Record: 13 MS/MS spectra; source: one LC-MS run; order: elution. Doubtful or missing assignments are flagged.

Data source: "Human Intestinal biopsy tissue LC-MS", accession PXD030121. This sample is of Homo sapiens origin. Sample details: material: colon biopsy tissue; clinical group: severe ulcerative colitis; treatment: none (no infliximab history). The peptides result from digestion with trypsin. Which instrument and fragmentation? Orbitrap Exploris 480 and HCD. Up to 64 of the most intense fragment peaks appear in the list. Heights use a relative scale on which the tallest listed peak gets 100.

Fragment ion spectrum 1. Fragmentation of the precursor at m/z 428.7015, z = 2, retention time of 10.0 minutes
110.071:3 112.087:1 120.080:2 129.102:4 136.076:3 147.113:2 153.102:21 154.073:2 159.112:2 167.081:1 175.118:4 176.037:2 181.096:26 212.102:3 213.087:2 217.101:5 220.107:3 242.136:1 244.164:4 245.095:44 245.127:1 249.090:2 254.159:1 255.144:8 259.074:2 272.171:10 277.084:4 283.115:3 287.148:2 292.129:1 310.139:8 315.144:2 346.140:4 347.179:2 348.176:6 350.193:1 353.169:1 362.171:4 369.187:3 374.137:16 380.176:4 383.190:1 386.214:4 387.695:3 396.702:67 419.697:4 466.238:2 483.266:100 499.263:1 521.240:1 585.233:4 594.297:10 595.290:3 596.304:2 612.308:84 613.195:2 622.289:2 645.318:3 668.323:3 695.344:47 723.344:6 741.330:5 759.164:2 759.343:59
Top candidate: PM(ox)EPNPR
Confidence: very strong, 99%
Runners-up: none
Matched intensity: 84%
Taxon: Homo sapiens
Fragment annotation:
110.071 3 unknown
112.087 1 Imm-R-17
120.080 2 unknown
129.102 4 unknown
136.076 3 unknown
147.113 2 unknown
153.102 21 unknown
154.073 2 unknown
159.112 2 unknown
167.081 1 unknown
175.118 4 y1
176.037 2 unknown
181.096 26 b2-64
212.102 3 PN internal
213.087 2 unknown
217.101 5 a2
220.107 3 unknown
242.136 1 y4(2+)
244.164 4 unknown
245.095 44 b2
245.127 1 unknown
249.090 2 M(ox)E-28 internal
254.159 1 y2-18
255.144 8 y2-17
259.074 2 M(ox)E-18 internal
272.171 10 y2
277.084 4 M(ox)E internal
283.115 3 unknown
287.148 2 unknown
292.129 1 unknown
310.139 8 b3-64
315.144 2 unknown
346.140 4 a3
347.179 2 unknown
348.176 6 y6-64(2+)
350.193 1 unknown
353.169 1 unknown
362.171 4 unknown
369.187 3 y3-17
374.137 16 b3
380.176 4 y6(2+)
383.190 1 unknown
386.214 4 y3
387.695 3 unknown
396.702 67 precursor-64(2+)
419.697 4 precursor-18(2+)
466.238 2 y4-17
483.266 100 y4
499.263 1 unknown
521.240 1 unknown
585.233 4 b5
594.297 10 y5-18
595.290 3 unknown
596.304 2 unknown
612.308 84 y5
613.195 2 unknown
622.289 2 unknown
645.318 3 unknown
668.323 3 unknown
695.344 47 y6-64
723.344 6 unknown
741.330 5 y6-18
759.164 2 unknown
759.343 59 y6

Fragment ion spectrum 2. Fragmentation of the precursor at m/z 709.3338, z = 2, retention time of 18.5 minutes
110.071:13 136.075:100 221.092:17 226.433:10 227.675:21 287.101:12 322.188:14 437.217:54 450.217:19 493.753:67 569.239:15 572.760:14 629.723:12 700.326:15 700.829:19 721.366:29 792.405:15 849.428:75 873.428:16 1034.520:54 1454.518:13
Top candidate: YGYGQGAGTLSTDK
Confidence: strong, 90%
Runners-up: none
Matched intensity: 59%
Taxon: Homo sapiens
Fragment annotation:
110.071 13 unknown
136.075 100 Imm-Y
221.092 17 b2
226.433 10 unknown
227.675 21 unknown
287.101 12 unknown
322.188 14 unknown
437.217 54 unknown
450.217 19 y4
493.753 67 unknown
569.239 15 b5
572.760 14 unknown
629.723 12 unknown
700.326 15 precursor-18(2+)
700.829 19 precursor-18(2+) M+1
721.366 29 y7
792.405 15 y8
849.428 75 y9
873.428 16 unknown
1034.520 54 y11
1454.518 13 unknown

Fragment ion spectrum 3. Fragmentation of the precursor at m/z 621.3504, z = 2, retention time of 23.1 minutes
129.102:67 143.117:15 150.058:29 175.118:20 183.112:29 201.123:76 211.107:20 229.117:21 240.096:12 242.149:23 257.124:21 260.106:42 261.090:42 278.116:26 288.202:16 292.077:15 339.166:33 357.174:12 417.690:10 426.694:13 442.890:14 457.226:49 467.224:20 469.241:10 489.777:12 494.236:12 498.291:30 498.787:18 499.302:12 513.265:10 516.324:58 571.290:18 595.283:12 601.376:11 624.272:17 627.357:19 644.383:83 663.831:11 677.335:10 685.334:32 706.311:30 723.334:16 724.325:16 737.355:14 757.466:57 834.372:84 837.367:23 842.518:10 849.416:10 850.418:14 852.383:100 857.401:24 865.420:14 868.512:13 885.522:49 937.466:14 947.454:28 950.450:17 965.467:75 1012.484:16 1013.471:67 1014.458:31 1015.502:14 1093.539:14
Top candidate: EVQQLQGK(carb)IR
Confidence: strong, 90%
Runners-up: none
Matched intensity: 30%
Taxon: Homo sapiens
Fragment annotation:
129.102 67 unknown
143.117 15 unknown
150.058 29 unknown
175.118 20 y1
183.112 29 unknown
201.123 76 a2
211.107 20 b2-18
229.117 21 b2
240.096 12 unknown
242.149 23 unknown
257.124 21 unknown
260.106 42 unknown
261.090 42 unknown
278.116 26 unknown
288.202 16 y2
292.077 15 unknown
339.166 33 b3-18
357.174 12 b3
417.690 10 unknown
426.694 13 unknown
442.890 14 unknown
457.226 49 unknown
467.224 20 b4-18
469.241 10 b8-17(2+)
489.777 12 unknown
494.236 12 unknown
498.291 30 unknown
498.787 18 unknown
499.302 12 y4-17
513.265 10 unknown
516.324 58 y4
571.290 18 unknown
595.283 12 unknown
601.376 11 unknown
624.272 17 unknown
627.357 19 y5-17
644.383 83 y5
663.831 11 unknown
677.335 10 unknown
685.334 32 unknown
706.311 30 unknown
723.334 16 unknown
724.325 16 unknown
737.355 14 unknown
757.466 57 y6
834.372 84 unknown
837.367 23 unknown
842.518 10 unknown
849.416 10 unknown
850.418 14 unknown
852.383 100 unknown
857.401 24 unknown
865.420 14 unknown
868.512 13 unknown
885.522 49 y7
937.466 14 b8-17
947.454 28 unknown
950.450 17 unknown
965.467 75 unknown
1012.484 16 unknown
1013.471 67 unknown
1014.458 31 unknown
1015.502 14 unknown
1093.539 14 unknown

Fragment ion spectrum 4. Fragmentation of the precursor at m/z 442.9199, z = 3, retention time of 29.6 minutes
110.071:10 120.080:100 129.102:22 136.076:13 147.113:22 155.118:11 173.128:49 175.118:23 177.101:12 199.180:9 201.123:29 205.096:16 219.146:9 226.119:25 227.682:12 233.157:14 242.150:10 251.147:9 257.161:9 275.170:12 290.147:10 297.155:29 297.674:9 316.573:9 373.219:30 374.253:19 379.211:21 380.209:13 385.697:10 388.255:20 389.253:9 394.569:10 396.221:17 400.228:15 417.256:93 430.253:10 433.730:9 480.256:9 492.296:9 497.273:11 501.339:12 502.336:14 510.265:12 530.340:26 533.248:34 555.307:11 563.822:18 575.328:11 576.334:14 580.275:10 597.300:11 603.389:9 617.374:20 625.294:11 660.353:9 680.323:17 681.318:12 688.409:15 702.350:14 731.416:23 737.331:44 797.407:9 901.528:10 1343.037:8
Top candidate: LSPQAVNSIAK(carb)R
Confidence: strong, 90%
Runners-up: none
Matched intensity: 36%
Taxon: Homo sapiens
Fragment annotation:
110.071 10 unknown
120.080 100 unknown
129.102 22 unknown
136.076 13 unknown
147.113 22 unknown
155.118 11 unknown
173.128 49 a2
175.118 23 y1
177.101 12 unknown
199.180 9 unknown
201.123 29 b2
205.096 16 unknown
219.146 9 unknown
226.119 25 unknown
227.682 12 unknown
233.157 14 unknown
242.150 10 unknown
251.147 9 unknown
257.161 9 y4-17(2+)
275.170 12 unknown
290.147 10 unknown
297.155 29 PQA internal
297.674 9 unknown
316.573 9 unknown
373.219 30 unknown
374.253 19 unknown
379.211 21 unknown
380.209 13 unknown
385.697 10 unknown
388.255 20 unknown
389.253 9 unknown
394.569 10 unknown
396.221 17 PQAV internal
400.228 15 y3-17
417.256 93 y3
430.253 10 unknown
433.730 9 unknown
480.256 9 unknown
492.296 9 unknown
497.273 11 b5
501.339 12 unknown
502.336 14 unknown
510.265 12 PQAVN internal
530.340 26 y4
533.248 34 unknown
555.307 11 y10-17(2+)
563.822 18 y10(2+)
575.328 11 unknown
576.334 14 unknown
580.275 10 unknown
597.300 11 PQAVNS internal
603.389 9 unknown
617.374 20 y5
625.294 11 unknown
660.353 9 unknown
680.323 17 unknown
681.318 12 unknown
688.409 15 unknown
702.350 14 unknown
731.416 23 y6
737.331 44 unknown
797.407 9 b8
901.528 10 y8
1343.037 8 unknown

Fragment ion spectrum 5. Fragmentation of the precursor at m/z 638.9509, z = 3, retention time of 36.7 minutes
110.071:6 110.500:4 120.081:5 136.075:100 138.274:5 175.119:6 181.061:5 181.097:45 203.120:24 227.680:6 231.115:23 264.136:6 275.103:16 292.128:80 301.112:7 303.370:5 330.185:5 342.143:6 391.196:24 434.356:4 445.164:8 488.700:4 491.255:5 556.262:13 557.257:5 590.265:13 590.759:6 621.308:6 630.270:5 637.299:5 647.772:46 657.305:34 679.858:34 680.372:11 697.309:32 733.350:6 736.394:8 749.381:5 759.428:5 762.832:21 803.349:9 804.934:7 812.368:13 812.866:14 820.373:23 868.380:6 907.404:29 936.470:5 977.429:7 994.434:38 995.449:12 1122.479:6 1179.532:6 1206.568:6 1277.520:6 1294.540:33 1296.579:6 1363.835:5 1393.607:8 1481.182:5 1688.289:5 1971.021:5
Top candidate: YQVMVNGQ(-nh3)SSYTFDHR
Confidence: very weak, 30%
Runners-up: YQVMVN(-nh3)GQSSYTFDHR, very weak, 5%
These differ only in where the modification sits.
Fragment annotation, taking the likeliest candidate:
110.071 6 Imm-H
110.500 4 unknown
120.081 5 Imm-F
136.075 100 Imm-Y
138.274 5 unknown
175.119 6 y1
181.061 5 unknown
181.097 45 unknown
203.120 24 VM-28 internal
227.680 6 unknown
231.115 23 VM internal
264.136 6 a2
275.103 16 b2-17
292.128 80 b2
301.112 7 unknown
303.370 5 unknown
330.185 5 VMV internal
342.143 6 unknown
391.196 24 b3
434.356 4 unknown
445.164 8 unknown
488.700 4 unknown
491.255 5 unknown
556.262 13 y4-18
557.257 5 y4-17
590.265 13 unknown
590.759 6 y10(2+)
621.308 6 b5
630.270 5 unknown
637.299 5 unknown
647.772 46 y11(2+)
657.305 34 y5-18
679.858 34 unknown
680.372 11 unknown
697.309 32 y12(2+)
733.350 6 unknown
736.394 8 unknown
749.381 5 unknown
759.428 5 unknown
762.832 21 y13(2+)
803.349 9 y14-18(2+)
804.934 7 unknown
812.368 13 y14(2+)
812.866 14 y14(2+) M+1
820.373 23 y6-18
868.380 6 unknown
907.404 29 y7-18
936.470 5 unknown
977.429 7 unknown
994.434 38 y8-18
995.449 12 unknown
1122.479 6 unknown
1179.532 6 unknown
1206.568 6 unknown
1277.520 6 y11-17
1294.540 33 y11
1296.579 6 unknown
1363.835 5 unknown
1393.607 8 y12
1481.182 5 unknown
1688.289 5 unknown
1971.021 5 unknown

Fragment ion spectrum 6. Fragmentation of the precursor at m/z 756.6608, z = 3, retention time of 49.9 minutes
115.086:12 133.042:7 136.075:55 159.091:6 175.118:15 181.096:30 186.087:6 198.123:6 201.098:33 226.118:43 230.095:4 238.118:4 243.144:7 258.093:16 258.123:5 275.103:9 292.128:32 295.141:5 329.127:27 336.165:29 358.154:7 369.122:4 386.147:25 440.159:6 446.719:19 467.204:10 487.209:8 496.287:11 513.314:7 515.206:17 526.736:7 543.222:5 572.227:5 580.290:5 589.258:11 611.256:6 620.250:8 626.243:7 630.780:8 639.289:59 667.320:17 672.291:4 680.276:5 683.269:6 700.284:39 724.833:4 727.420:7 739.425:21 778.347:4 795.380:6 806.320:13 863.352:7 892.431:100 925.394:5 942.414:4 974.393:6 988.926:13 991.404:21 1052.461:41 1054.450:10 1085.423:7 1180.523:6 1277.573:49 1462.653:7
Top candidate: none found

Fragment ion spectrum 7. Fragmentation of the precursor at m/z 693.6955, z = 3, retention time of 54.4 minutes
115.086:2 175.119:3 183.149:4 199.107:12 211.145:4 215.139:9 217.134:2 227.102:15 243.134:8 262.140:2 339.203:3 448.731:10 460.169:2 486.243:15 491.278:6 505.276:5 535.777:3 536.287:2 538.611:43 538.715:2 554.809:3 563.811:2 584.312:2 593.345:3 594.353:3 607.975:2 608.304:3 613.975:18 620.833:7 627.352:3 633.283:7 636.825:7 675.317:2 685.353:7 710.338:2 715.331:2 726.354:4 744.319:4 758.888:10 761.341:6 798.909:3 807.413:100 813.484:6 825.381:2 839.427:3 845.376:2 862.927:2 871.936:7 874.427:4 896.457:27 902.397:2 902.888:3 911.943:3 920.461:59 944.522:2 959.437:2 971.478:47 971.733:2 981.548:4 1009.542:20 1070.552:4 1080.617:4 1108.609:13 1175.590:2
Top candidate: NSDRPGVLGIVPLQGQGEDK
Confidence: strong, 90%
Runners-up: none
Matched intensity: 34%
Taxon: Homo sapiens
Fragment annotation:
115.086 2 unknown
175.119 3 unknown
183.149 4 unknown
199.107 12 unknown
211.145 4 unknown
215.139 9 unknown
217.134 2 unknown
227.102 15 unknown
243.134 8 unknown
262.140 2 y2
339.203 3 PLQ internal
448.731 10 b9(2+)
460.169 2 unknown
486.243 15 y9(2+)
491.278 6 unknown
505.276 5 b10(2+)
535.777 3 y10(2+)
536.287 2 unknown
538.611 43 unknown
538.715 2 unknown
554.809 3 b11(2+)
563.811 2 unknown
584.312 2 unknown
593.345 3 unknown
594.353 3 unknown
607.975 2 unknown
608.304 3 unknown
613.975 18 unknown
620.833 7 y12(2+)
627.352 3 unknown
633.283 7 y6
636.825 7 unknown
675.317 2 unknown
685.353 7 unknown
710.338 2 unknown
715.331 2 unknown
726.354 4 b7
744.319 4 y7-17
758.888 10 unknown
761.341 6 y7
798.909 3 unknown
807.413 100 unknown
813.484 6 unknown
825.381 2 unknown
839.427 3 unknown
845.376 2 unknown
862.927 2 unknown
871.936 7 unknown
874.427 4 y8
896.457 27 b9
902.397 2 unknown
902.888 3 unknown
911.943 3 unknown
920.461 59 unknown
944.522 2 unknown
959.437 2 unknown
971.478 47 y9
971.733 2 unknown
981.548 4 a10
1009.542 20 b10
1070.552 4 y10
1080.617 4 a11
1108.609 13 b11
1175.590 2 unknown

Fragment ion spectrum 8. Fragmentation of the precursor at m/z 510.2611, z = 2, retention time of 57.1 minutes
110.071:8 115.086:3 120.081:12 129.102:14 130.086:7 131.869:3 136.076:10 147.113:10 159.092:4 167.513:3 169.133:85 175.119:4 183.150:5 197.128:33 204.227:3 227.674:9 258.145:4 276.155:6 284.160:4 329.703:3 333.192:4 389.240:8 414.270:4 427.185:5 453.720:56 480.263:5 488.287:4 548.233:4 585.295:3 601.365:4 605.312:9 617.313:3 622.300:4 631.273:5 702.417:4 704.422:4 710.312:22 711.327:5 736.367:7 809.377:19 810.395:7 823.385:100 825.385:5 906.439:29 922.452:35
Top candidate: PVSMSELEK
Confidence: strong, 90%
Runners-up: none
Matched intensity: 55%
Taxon: Homo sapiens
Fragment annotation:
110.071 8 unknown
115.086 3 unknown
120.081 12 unknown
129.102 14 y1-18
130.086 7 y1-17
131.869 3 unknown
136.076 10 unknown
147.113 10 y1
159.092 4 unknown
167.513 3 unknown
169.133 85 a2
175.119 4 unknown
183.150 5 unknown
197.128 33 b2
204.227 3 unknown
227.674 9 unknown
258.145 4 y2-18
276.155 6 y2
284.160 4 b3
329.703 3 unknown
333.192 4 unknown
389.240 8 y3
414.270 4 unknown
427.185 5 unknown
453.720 56 unknown
480.263 5 unknown
488.287 4 unknown
548.233 4 unknown
585.295 3 unknown
601.365 4 unknown
605.312 9 y5
617.313 3 unknown
622.300 4 unknown
631.273 5 b6
702.417 4 unknown
704.422 4 unknown
710.312 22 unknown
711.327 5 unknown
736.367 7 unknown
809.377 19 unknown
810.395 7 unknown
823.385 100 y7
825.385 5 unknown
906.439 29 unknown
922.452 35 y8

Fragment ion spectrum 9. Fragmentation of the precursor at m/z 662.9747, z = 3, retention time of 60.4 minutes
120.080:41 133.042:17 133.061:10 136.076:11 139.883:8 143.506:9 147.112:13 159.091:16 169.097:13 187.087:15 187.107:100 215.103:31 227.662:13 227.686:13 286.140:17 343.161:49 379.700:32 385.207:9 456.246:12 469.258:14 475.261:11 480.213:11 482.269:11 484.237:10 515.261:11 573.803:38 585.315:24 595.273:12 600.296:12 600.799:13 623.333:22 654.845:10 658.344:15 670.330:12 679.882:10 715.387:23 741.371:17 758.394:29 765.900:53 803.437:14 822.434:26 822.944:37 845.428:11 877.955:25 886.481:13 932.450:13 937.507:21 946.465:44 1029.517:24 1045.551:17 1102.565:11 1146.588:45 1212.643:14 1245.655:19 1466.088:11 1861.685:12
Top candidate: GPDTLWQC(cam)PSSPWEK(carb)R
Confidence: strong, 90%
Runners-up: none
Matched intensity: 20%
Taxon: Homo sapiens
Fragment annotation:
120.080 41 unknown
133.042 17 Imm-C(cam)
133.061 10 unknown
136.076 11 unknown
139.883 8 unknown
143.506 9 unknown
147.112 13 unknown
159.091 16 Imm-W
169.097 13 unknown
187.087 15 unknown
187.107 100 unknown
215.103 31 unknown
227.662 13 unknown
227.686 13 unknown
286.140 17 unknown
343.161 49 unknown
379.700 32 y5(2+)
385.207 9 unknown
456.246 12 a5
469.258 14 unknown
475.261 11 y3
480.213 11 unknown
482.269 11 unknown
484.237 10 b5
515.261 11 y8(2+)
573.803 38 unknown
585.315 24 unknown
595.273 12 y9(2+)
600.296 12 unknown
600.799 13 unknown
623.333 22 unknown
654.845 10 unknown
658.344 15 unknown
670.330 12 b6
679.882 10 unknown
715.387 23 unknown
741.371 17 y5-17
758.394 29 y5
765.900 53 unknown
803.437 14 unknown
822.434 26 unknown
822.944 37 unknown
845.428 11 y6
877.955 25 unknown
886.481 13 unknown
932.450 13 y7
937.507 21 unknown
946.465 44 unknown
1029.517 24 y8
1045.551 17 unknown
1102.565 11 unknown
1146.588 45 unknown
1212.643 14 unknown
1245.655 19 unknown
1466.088 11 unknown
1861.685 12 unknown

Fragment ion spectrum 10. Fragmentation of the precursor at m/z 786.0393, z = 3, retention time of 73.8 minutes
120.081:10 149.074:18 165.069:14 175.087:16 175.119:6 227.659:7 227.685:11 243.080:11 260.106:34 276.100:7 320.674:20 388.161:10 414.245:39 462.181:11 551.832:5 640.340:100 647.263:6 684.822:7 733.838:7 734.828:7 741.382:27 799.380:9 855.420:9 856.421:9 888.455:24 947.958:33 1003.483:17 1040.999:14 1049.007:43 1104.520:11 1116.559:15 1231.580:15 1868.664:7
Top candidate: MQW(ox)GQLLDHDLDFTPEPAAR
Confidence: strong, 90%
Runners-up: M(ox)QWGQLLDHDLDFTPEPAAR, very weak, 10%
These differ only in where the modification sits.
Matched intensity: 80%
Taxon: Homo sapiens
Fragment annotation, taking the likeliest candidate:
120.081 10 Imm-F
149.074 18 unknown
165.069 14 unknown
175.087 16 unknown
175.119 6 y1
227.659 7 unknown
227.685 11 unknown
243.080 11 b2-17
260.106 34 b2
276.100 7 unknown
320.674 20 y6(2+)
388.161 10 QW(ox)G internal
414.245 39 y4
462.181 11 b3
551.832 5 unknown
640.340 100 y6
647.263 6 b5
684.822 7 y12(2+)
733.838 7 y13-17(2+)
734.828 7 b12(2+)
741.382 27 y7
799.380 9 unknown
855.420 9 y15(2+)
856.421 9 unknown
888.455 24 y8
947.958 33 y17(2+)
1003.483 17 y9
1040.999 14 unknown
1049.007 43 y18(2+)
1104.520 11 y19-17(2+)
1116.559 15 y10
1231.580 15 y11
1868.664 7 unknown

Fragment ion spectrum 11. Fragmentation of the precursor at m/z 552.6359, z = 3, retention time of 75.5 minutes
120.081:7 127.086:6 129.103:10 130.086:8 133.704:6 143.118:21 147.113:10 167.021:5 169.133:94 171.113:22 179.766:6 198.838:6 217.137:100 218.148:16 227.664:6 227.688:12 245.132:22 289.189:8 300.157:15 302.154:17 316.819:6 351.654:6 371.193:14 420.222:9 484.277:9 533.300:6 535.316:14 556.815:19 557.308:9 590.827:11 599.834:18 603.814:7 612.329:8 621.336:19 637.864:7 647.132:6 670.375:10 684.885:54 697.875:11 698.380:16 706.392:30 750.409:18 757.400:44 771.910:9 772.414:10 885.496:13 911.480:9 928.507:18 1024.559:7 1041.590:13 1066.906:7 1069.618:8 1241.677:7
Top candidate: LMGLEALK(carb)SHIMAAK
Confidence: strong, 90%
Runners-up: none
Matched intensity: 59%
Taxon: Homo sapiens
Fragment annotation:
120.081 7 unknown
127.086 6 unknown
129.103 10 y1-18
130.086 8 y1-17
133.704 6 unknown
143.118 21 GL-28 internal
147.113 10 y1
167.021 5 unknown
169.133 94 unknown
171.113 22 GL internal
179.766 6 unknown
198.838 6 unknown
217.137 100 a2
218.148 16 y2
227.664 6 unknown
227.688 12 unknown
245.132 22 b2
289.189 8 y3
300.157 15 GLE internal
302.154 17 b3
316.819 6 unknown
351.654 6 unknown
371.193 14 GLEA internal
420.222 9 y4
484.277 9 unknown
533.300 6 unknown
535.316 14 unknown
556.815 19 y10(2+)
557.308 9 unknown
590.827 11 unknown
599.834 18 unknown
603.814 7 unknown
612.329 8 y11-18(2+)
621.336 19 y11(2+)
637.864 7 unknown
647.132 6 unknown
670.375 10 y6
684.885 54 unknown
697.875 11 y13-17(2+)
698.380 16 y13-17(2+) M+1
706.392 30 y13(2+)
750.409 18 unknown
757.400 44 y7
771.910 9 y14(2+)
772.414 10 y14(2+) M+1
885.496 13 unknown
911.480 9 y8-17
928.507 18 y8
1024.559 7 y9-17
1041.590 13 y9
1066.906 7 unknown
1069.618 8 unknown
1241.677 7 y11

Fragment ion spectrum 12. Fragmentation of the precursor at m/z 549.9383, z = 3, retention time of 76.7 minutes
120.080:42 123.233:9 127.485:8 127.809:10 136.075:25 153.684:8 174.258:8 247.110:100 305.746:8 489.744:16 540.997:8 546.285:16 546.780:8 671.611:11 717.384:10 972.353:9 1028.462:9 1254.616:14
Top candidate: NKDHPAFAPLYFPM
Confidence: strong, 85%
Runners-up: none
Matched intensity: 67%
Taxon: Homo sapiens
Fragment annotation:
120.080 42 Imm-F
123.233 9 unknown
127.485 8 unknown
127.809 10 unknown
136.075 25 Imm-Y
153.684 8 unknown
174.258 8 unknown
247.110 100 y2
305.746 8 unknown
489.744 16 b9(2+)
540.997 8 unknown
546.285 16 b10(2+)
546.780 8 unknown
671.611 11 unknown
717.384 10 unknown
972.353 9 unknown
1028.462 9 unknown
1254.616 14 b11

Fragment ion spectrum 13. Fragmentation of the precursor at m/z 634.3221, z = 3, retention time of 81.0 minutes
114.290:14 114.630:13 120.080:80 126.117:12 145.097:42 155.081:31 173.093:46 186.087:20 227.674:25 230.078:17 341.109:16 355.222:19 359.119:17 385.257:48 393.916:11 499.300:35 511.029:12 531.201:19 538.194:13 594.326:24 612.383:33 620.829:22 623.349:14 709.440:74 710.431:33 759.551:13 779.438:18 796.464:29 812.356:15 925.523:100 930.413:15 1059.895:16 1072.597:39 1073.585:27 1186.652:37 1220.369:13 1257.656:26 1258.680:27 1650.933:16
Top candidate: ATENDIANFFS(-h2o)PLNPIR
Confidence: weak, 40%
Runners-up: none
Fragment annotation:
114.290 14 unknown
114.630 13 unknown
120.080 80 Imm-F
126.117 12 unknown
145.097 42 a2
155.081 31 b2-18
173.093 46 b2
186.087 20 AN internal
227.674 25 unknown
230.078 17 ND internal
341.109 16 END-18 internal
355.222 19 y6(2+)
359.119 17 END internal
385.257 48 y3
393.916 11 unknown
499.300 35 y4
511.029 12 unknown
531.201 19 b5
538.194 13 unknown
594.326 24 unknown
612.383 33 y5
620.829 22 y11-17(2+)
623.349 14 unknown
709.440 74 y6
710.431 33 unknown
759.551 13 unknown
779.438 18 unknown
796.464 29 unknown
812.356 15 unknown
925.523 100 y8
930.413 15 unknown
1059.895 16 unknown
1072.597 39 y9
1073.585 27 unknown
1186.652 37 y10
1220.369 13 unknown
1257.656 26 unknown
1258.680 27 unknown
1650.933 16 unknown